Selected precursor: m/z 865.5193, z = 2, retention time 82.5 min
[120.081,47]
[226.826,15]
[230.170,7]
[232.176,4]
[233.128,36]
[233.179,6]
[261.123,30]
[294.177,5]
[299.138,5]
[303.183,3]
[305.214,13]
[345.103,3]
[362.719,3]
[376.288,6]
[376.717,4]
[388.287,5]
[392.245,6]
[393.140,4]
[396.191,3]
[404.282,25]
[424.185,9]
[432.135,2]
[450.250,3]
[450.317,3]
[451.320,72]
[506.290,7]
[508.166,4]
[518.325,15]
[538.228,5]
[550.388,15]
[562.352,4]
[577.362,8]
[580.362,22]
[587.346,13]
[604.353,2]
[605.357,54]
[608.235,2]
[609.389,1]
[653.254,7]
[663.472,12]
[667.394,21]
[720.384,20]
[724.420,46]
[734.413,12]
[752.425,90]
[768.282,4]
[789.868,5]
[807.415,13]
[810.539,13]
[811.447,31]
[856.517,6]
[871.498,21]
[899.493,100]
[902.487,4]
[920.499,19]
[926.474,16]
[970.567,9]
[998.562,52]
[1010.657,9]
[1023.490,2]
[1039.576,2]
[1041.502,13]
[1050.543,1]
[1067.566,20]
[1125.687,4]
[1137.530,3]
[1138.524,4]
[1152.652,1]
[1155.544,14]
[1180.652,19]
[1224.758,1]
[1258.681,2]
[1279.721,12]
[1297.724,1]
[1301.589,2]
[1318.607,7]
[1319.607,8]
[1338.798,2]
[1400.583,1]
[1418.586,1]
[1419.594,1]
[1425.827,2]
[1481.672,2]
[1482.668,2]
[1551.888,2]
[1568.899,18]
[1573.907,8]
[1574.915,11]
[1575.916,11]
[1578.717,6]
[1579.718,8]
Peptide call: [+304.2071]-SNVDSLFLVK[+304.2071]
How sure: 0.99
Modifications: a TMTpro tag on the N-terminus and a TMTpro tag on K10 | Elemental formula: C67[13C]14H134N14[15N]4O22 | Error: -1.8 ppm | Intensity explained: 33% | From protein: HD-hydrolase domain containing protein (Bd3117, Q6MIN6) | Species: Bdellovibrio bacteriovorus | Precursor neutral mass: 1729.024 Da | Residues the ladder does not order: none
Identified fragments: Imm-F at 120.081, intact tag at 305.214, b1 at 392.245, y1 at 451.320, b2 at 506.290, y2 at 550.388, a3 at 577.362, b3-H2O at 587.346, b3 at 605.357, y3 at 663.472, b4 at 720.384, b5 at 807.415, y4 at 810.539, p-H2O(2+) at 856.517, b6-H2O at 902.487, b6 at 920.499, y6 at 1010.657, a7 at 1039.576, b7-NH3 at 1050.543, b7 at 1067.566, y7 at 1125.687, a8 at 1152.652, b8 at 1180.652, y8 at 1224.758, b9 at 1279.721, y9 at 1338.798

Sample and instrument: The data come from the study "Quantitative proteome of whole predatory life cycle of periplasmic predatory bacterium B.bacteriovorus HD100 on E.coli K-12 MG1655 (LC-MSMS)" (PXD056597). Organism(s): Bdellovibrio bacteriovorus HD100. The sample: strain: HD100 and K-12 MG1655; material: cell pellet; genotype: wild type; medium: Ca/HEPES buffer. Proteolytic enzyme: trypsin. Measured on Orbitrap Fusion Lumos.